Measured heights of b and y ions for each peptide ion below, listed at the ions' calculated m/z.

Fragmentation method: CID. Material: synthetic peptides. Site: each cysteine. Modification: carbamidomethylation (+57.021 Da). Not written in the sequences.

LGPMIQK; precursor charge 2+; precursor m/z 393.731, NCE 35
147.113: 40 (y1)
171.113: 80 (b2)
275.171: 20 (y2)
308.678: 999 (y5^2+)
337.189: 40 (y6^2+)
388.255: 20 (y3)
512.290: 30 (b5)
519.296: 20 (y4)
616.349: 300 (y5)
640.349: 90 (b6)
673.370: 150 (y6)

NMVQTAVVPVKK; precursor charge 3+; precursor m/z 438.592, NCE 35
236.168: 10 (y4^2+)
246.091: 70 (b2)
285.702: 10 (y5^2+)
345.159: 30 (b3)
421.279: 30 (y8^2+)
471.329: 60 (y4)
485.308: 140 (y9^2+)
534.842: 999 (y10^2+)
570.397: 10 (y5)
600.363: 70 (y11^2+)
669.466: 10 (y6)
744.371: 10 (b7)

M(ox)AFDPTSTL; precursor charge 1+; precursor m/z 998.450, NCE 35
320.182: 10 (y3)
366.148: 30 (b3)
481.175: 160 (b4)
518.282: 849 (y5)
578.228: 30 (b5)
633.309: 290 (y6)
679.276: 270 (b6)
766.308: 480 (b7)
780.377: 130 (y7)
867.355: 999 (b8)